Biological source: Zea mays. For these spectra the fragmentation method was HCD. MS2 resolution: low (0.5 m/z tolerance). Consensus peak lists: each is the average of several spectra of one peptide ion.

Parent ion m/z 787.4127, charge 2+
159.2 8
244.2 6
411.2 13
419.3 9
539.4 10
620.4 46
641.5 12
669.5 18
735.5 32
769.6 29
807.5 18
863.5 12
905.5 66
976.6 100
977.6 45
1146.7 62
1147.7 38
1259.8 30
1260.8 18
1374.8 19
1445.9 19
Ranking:
1. KADIGIAVADSTDAAR (almost certain, 99%)
Elemental formula: C65H112N20O25; Calculated monoisotopic mass: 1572.8107 Da; Explained intensity: 83%; Backbone bonds with an ion: 8 of 15
Assignments: 620.4 (y(6)) | 641.5 (a(7)) | 669.5 (b(7)) | 735.5 (y(7)) | 905.5 (y(9)) | 976.6 (y(10)) | 977.6 (y(10) isotope) | 1146.7 (y(12)) | 1147.7 (y(12) isotope) | 1259.8 (y(13)) | 1260.8 (y(13) isotope) | 1374.8 (y(14)) | 1445.9 (y(15))